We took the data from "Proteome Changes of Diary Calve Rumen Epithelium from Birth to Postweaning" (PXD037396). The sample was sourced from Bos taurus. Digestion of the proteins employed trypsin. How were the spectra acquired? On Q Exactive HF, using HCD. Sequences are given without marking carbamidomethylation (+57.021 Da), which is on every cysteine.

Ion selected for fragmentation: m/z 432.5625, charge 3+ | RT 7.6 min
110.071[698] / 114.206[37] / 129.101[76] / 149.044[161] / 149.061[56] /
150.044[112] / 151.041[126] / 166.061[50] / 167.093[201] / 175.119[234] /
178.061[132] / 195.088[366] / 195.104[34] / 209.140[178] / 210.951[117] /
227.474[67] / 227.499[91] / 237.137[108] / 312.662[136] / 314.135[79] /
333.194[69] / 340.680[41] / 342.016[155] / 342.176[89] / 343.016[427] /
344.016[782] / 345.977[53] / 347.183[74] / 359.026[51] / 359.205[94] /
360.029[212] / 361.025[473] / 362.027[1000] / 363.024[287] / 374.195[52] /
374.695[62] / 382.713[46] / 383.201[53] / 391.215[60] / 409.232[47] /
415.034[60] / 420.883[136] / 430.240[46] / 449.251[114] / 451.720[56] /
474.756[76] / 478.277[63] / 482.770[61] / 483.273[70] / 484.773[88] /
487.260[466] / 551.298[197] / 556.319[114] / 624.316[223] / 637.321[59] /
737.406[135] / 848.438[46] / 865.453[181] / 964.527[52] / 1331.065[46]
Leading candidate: GHHVQLHGAPSR
Confidence: confident, 99%
Other possibilities: nothing close
Theoretical neutral mass: 1294.6643 Da | Precursor mass error: +1.1 ppm | Bond coverage: 9 of 11 | Stretches of unproven order: G1-H2, P10-S11
Peak labels:
175.119 → y1
359.205 → y3
430.240 → y4
487.260 → y5
624.316 → y6
312.662 → y6++
737.406 → y7
865.453 → y8
964.527 → y9
482.770 → y9++
551.298 → y10++
195.088 → b2
342.176 → y3-NH3
314.135 → b3-H2O
848.438 → b8-H2O
167.093 → a2
374.195 → int(HHV)
478.277 → int(HVQL)
110.071 → H immonium
483.273 → y9++ 13C